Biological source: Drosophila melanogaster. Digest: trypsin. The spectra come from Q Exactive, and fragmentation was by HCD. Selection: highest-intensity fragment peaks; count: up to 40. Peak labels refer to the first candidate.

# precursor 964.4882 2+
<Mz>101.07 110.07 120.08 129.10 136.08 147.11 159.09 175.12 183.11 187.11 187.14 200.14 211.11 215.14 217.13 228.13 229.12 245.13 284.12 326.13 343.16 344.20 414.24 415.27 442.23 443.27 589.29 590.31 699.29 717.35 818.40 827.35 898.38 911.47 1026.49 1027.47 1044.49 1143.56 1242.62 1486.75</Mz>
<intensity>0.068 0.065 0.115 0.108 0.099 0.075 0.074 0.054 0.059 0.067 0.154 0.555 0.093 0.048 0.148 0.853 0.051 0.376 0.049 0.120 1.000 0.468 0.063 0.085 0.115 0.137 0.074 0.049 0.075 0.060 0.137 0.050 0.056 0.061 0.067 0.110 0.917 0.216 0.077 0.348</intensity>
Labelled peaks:
| m/z | ion |
|---|---|
| 147.11 | y1 |
| 589.29 | y5 |
| 717.35 | y6 |
| 818.40 | y7 |
| 1044.49 | y9 |
| 1143.56 | y10 |
| 1242.62 | y11 |
| 1486.75 | y13 |
| 228.13 | b2 |
| 343.16 | b3 |
| 442.23 | b4 |
| 129.10 | y1-H2O |
| 1026.49 | y9-H2O |
| 1027.47 | y9-NH3 |
| 211.11 | b2-NH3 |
| 326.13 | b3-NH3 |
| 200.14 | a2 |
| 414.24 | a4 |
| 217.13 | internal-PF-CO |
| 229.12 | internal-ID |
| 245.13 | internal-PF |
| 344.20 | internal-VPF |
| 699.29 | internal-PETQNE |
| 101.07 | imm Q |
| 120.08 | imm F |
Ranked matches: {"NIDVPFVVPETQNEQAK": 0.99}
Mass error: -3.6 ppm | Share of listed intensity explained: 85% | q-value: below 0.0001 | Residues whose order the peaks leave open: N1-I2, P5-F6, P9-E10, N13-A16